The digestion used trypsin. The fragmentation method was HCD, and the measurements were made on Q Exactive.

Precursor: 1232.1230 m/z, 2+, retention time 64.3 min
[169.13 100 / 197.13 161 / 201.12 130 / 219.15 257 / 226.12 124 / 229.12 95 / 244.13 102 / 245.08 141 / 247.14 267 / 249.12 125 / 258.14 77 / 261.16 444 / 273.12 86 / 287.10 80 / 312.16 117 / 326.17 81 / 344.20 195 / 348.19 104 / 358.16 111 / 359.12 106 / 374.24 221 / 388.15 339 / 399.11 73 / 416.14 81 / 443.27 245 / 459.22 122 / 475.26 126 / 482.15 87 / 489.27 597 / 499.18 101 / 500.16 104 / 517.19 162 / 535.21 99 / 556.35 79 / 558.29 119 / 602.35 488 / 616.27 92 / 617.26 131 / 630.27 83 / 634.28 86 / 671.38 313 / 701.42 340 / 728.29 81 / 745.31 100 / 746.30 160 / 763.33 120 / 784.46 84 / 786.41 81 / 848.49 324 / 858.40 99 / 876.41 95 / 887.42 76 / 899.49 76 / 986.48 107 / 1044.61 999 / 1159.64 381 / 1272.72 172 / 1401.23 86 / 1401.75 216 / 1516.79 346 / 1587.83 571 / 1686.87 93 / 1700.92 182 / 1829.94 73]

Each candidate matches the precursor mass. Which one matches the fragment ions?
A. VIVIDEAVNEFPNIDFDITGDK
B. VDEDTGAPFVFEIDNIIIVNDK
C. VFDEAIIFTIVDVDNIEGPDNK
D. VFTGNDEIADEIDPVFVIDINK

(D)

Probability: 0.99
Labelled peaks: 261.16 y2 | 374.24 y3 | 489.27 y4 | 602.35 y5 | 701.42 y6 | 848.49 y7 | 1044.61 y9 | 1159.64 y10 | 1272.72 y11 | 1401.75 y12 | 1516.79 y13 | 1587.83 y14 | 1700.92 y15 | 1829.94 y16 | 247.14 b2 | 348.19 b3 | 634.28 b6 | 763.33 b7 | 876.41 b8 | 244.13 y2-17 | 616.27 b6-18 | 617.26 b6-17 | 745.31 b7-18 | 746.30 b7-17 | 858.40 b8-18 | 219.15 a2 | 169.13 int. PV-28 | 197.13 int. PV | 201.12 int. ID-28 | 229.12 int. ID | 245.08 int. DE | 249.12 int. FT | 273.12 int. TGN | 287.10 int. GND | 312.16 int. DPV | 326.17 int. IDP | 344.20 int. PVF | 358.16 int. DEI | 359.12 int. NDE | 388.15 int. TGND | 416.14 int. GNDE | 443.27 int. PVFV | 459.22 int. DPVF | 475.26 int. FVID | 556.35 int. PVFVI | 671.38 int. PVFVID